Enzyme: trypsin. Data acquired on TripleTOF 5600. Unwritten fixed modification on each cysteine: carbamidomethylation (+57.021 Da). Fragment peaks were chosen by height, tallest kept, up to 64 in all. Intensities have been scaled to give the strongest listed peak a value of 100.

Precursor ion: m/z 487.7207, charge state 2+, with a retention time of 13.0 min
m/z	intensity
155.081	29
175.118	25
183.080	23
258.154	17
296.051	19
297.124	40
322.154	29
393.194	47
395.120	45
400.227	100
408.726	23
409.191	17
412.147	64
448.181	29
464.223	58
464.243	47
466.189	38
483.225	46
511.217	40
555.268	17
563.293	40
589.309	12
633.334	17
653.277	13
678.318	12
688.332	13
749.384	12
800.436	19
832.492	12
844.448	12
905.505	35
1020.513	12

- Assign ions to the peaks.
  175.118: y1 +R, 322.154: y2 +M[Oxidation], 393.194: y3 +A, 464.223: y4 +A, 563.293: y5 +V, 678.318: y6 +D, 183.080: b2 +[Gln->pyro-Glu]-QA, 297.124: b3 +N, 412.147: b4 +D, 511.217: b5 +V, 653.277: b7 +AA, 258.154: y2-CH4SO, 400.227: y4-CH4SO, 395.120: b4-NH3, 155.081: a2, 483.225: a5

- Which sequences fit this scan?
  [Gln->pyro-Glu]-QANDVAAM[Oxidation]R, 99%

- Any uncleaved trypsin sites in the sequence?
  None were missed.

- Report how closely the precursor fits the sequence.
  Theoretical m/z = 487.7216, thus error = -1.9 ppm.

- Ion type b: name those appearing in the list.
  b2, b3, b4, b5 and b7.